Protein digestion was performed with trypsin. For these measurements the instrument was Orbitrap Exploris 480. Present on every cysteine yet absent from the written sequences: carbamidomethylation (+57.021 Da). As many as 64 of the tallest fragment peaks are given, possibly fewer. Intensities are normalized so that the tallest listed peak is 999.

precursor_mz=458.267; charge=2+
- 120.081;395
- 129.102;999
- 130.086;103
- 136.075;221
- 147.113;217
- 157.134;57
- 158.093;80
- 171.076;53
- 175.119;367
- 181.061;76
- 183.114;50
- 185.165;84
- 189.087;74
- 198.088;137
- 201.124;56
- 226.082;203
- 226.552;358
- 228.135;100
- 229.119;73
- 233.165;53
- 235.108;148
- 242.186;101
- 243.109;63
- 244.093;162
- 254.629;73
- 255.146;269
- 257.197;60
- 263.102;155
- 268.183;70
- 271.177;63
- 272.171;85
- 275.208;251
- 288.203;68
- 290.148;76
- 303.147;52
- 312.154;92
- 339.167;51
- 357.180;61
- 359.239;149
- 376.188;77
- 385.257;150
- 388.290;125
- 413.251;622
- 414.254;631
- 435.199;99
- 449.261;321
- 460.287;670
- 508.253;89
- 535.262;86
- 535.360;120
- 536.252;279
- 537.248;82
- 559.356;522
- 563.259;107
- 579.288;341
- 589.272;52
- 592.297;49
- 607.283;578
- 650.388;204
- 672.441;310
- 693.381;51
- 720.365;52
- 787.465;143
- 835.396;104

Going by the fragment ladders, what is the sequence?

At charge 2+, a precursor m/z of 458.267 gives a neutral mass of 914.519 Da.

y fragments, read from the C-terminus, starting with one water and one proton (19.018):
y1 175.119: +156.101 = R
y2 288.203: +113.084 = L/I
y3 359.239: +71.036 = A
y4 460.287: +101.048 = T
y5 559.356: +99.069 = V
y6 672.441: +113.085 = L/I
y7 787.465: +115.024 = D
From the last y ion up to MH+: 128.06 = Q

b ladder from the N-terminus, baseline proton = 1.007:
b2 244.093: +243.086 = a gap that may be D + Q, or E + N, or G + W (this step gives no order)
b3 357.180: +113.087 = L/I

It matches QDIVTAIR, which is 914.519 Da by calculation. The mass differences alone cannot distinguish L from I.

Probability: 99%
Peak assignments: 158.093 (y1-NH3); 175.119 (y1); 226.082 (b2-H2O); 244.093 (b2); 271.177 (y2-NH3); 288.203 (y2); 339.167 (b3-H2O); 357.180 (b3); 359.239 (y3); 449.261 (precursor-H2O++); 460.287 (y4); 559.356 (y5); 672.441 (y6); 787.465 (y7)